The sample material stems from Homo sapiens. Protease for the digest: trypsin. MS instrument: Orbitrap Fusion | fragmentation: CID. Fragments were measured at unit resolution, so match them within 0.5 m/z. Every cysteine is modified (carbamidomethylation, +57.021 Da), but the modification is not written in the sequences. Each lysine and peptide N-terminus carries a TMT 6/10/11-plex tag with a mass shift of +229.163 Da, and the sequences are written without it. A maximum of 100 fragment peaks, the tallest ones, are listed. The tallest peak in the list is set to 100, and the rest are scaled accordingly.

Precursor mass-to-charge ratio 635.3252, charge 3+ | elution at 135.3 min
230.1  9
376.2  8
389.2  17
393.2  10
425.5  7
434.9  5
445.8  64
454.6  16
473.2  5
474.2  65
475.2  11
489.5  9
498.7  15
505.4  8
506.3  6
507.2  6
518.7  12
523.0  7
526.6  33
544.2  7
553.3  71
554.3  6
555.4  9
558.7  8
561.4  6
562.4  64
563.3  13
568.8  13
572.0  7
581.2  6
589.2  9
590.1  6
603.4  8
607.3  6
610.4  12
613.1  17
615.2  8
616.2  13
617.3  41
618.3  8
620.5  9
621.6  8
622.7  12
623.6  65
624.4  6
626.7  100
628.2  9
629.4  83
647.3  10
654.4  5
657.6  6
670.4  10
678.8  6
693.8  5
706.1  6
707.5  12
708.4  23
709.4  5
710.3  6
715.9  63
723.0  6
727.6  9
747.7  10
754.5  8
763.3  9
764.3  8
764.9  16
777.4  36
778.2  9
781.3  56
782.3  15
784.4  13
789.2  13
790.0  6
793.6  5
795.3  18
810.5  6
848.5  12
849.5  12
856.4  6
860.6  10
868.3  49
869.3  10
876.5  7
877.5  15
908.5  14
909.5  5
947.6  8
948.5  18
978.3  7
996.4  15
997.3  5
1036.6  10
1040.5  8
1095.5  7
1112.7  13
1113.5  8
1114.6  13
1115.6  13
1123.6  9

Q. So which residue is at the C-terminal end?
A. Arginine (R).

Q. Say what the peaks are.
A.
- y4, 474.2
- y6 +FC, 781.3
- y7 +S, 868.3
- y7 2+, 434.9
- y8 +Q, 996.4
- y8 2+, 498.7
- y9 2+ +L, 555.4
- b1 +Y, 393.2
- b4 +MAL, 708.4
- b5 +S, 795.3
- b6 +L, 908.5
- b7 +Q, 1036.6
- b7 2+, 518.7
- b8 +S, 1123.6
- b8 2+, 562.4
- b10 2+ +FC, 715.9
- y5-H2O, 616.2
- b5-H2O, 777.4
- b8-H2O 2+, 553.3
- b9-H2O 2+, 626.7
- b13-H2O 2+, 856.4
- precursor-H2O 3+, 629.4
- y4 isotope, 475.2
- b4 isotope, 709.4
- b5-H2O isotope, 778.2
- y6 isotope, 782.3
- y7 isotope, 869.3
- b6 isotope, 909.5
- y8 isotope, 997.3

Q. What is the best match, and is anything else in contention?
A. YMALSLQSFCPTTR [almost certain, 99%]

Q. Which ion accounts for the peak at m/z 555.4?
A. The m/z 555.4 peak is y9 2+, meaning the last 9 residues (LQSFCPTTR), charge 2+.